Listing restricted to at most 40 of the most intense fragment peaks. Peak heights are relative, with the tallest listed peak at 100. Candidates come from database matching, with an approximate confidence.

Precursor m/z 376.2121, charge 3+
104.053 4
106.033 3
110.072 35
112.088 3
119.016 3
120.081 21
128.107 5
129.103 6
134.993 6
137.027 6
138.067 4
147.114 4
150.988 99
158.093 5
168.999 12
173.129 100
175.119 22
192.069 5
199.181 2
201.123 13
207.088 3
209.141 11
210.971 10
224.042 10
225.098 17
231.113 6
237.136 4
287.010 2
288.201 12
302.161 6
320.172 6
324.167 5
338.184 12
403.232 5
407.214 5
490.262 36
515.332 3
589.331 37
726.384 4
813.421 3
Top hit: SLLSHVSVER, 0.99
PTMs: none | Theoretical neutral mass: 1125.6142 Da | Precursor error: +0.2 ppm | Explained intensity: 59% | Backbone bonds with an ion: 7 of 9 | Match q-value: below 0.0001 | Protein match: CCA-adding enzyme (cca, P42977) | Taxon: Bacillus subtilis | Order not shown by the fragments: S1-L2, V8-E9
Assigned peaks: y1 175.119; y3 403.232; y4 490.262; y5 589.331; y6 726.384; y7 813.421; y7++ 407.214; b2 201.123; y1-NH3 158.093; a2 173.129; int(SH-H2O) 207.088; int(HV-CO) 209.141; int(SH) 225.098; int(HV) 237.136; int(LSH-H2O) 320.172; int(SHV) 324.167; int(LSH) 338.184; H immonium 110.072; R-NH3 immonium 112.088

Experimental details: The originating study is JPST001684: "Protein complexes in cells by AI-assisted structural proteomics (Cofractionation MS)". Material from Bacillus subtilis subsp. subtilis str. 168 was analysed. Sample details: strain: 168. Proteolytic enzyme: trypsin. Run on Q Exactive.